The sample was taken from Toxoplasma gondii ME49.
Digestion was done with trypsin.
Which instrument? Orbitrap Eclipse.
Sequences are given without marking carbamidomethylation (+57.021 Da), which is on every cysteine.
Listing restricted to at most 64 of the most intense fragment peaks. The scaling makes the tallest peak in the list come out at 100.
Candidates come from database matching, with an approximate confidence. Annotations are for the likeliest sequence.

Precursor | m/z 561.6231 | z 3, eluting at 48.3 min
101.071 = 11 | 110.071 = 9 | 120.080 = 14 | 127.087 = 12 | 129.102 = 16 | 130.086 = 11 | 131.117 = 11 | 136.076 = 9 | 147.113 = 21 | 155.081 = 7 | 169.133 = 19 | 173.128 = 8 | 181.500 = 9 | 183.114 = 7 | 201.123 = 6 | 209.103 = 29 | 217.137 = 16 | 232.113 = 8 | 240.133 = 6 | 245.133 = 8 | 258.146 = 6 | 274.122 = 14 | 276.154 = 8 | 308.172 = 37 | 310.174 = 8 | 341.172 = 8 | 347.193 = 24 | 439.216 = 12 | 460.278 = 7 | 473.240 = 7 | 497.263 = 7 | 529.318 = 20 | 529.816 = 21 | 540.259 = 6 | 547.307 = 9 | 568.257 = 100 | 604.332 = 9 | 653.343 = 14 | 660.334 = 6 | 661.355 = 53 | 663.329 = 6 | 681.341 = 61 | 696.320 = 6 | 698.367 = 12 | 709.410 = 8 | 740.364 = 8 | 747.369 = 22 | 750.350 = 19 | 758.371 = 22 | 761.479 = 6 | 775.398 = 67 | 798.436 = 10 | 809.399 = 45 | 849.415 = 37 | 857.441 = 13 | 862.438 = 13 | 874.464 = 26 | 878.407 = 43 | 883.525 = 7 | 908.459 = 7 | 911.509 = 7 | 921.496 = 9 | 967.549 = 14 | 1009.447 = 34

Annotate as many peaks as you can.
147.113 = y1; 276.154 = y2; 347.193 = y3; 460.278 = y4; 547.307 = y5; 604.332 = y6; 661.355 = y7; 775.398 = y8; 874.464 = y9; 209.103 = b2; 308.172 = b3; 439.216 = b4; 568.257 = b5; 681.341 = b6; 341.172 = b6^2+; 809.399 = b7; 908.459 = b8; 129.102 = y1-H2O; 130.086 = y1-NH3; 258.146 = y2-H2O; 758.371 = y8-NH3; 857.441 = y9-NH3; 663.329 = b6-H2O; 660.334 = b13-NH3^2+; 540.259 = a5; 653.343 = a6; 173.128 = int(SI-CO); 183.114 = int(SI-H2O); 201.123 = int(SI); 473.240 = int(VMEI); 101.071 = immonium Q; 110.071 = immonium H

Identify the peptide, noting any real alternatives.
{"AHVMEIQVNGGSIAEK": 0.99}

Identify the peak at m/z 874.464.
Assignment for m/z 874.464: y9, i.e. the last 9 residues (VNGGSIAEK), charge 1+.